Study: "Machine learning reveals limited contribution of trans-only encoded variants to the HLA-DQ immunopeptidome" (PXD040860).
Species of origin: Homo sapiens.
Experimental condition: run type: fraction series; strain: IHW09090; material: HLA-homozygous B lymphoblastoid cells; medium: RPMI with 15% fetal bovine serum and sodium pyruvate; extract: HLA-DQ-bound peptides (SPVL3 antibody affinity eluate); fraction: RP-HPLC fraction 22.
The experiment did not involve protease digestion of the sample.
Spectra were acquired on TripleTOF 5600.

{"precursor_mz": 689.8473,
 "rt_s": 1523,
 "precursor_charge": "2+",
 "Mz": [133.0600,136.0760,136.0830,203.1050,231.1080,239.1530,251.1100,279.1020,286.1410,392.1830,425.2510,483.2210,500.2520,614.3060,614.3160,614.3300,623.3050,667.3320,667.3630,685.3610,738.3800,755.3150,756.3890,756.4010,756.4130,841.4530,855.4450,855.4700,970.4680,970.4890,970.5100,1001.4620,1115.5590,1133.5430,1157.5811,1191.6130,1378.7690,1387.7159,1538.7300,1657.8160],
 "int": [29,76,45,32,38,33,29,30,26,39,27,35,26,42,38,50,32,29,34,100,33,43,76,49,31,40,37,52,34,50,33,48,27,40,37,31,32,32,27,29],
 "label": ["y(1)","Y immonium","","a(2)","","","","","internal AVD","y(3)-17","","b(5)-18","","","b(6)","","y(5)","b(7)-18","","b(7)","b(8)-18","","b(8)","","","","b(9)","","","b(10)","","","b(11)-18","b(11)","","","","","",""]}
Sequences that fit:
  TEQAALAAVDYIN (almost certain, 99%)
Molecular formula: C60H95N15O22 | Monoisotopic mass: 1377.6776 Da | Precursor error: +1.8 ppm | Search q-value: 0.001 | Observed mass: 1377.680 Da | Stretches of unproven order: T1-L6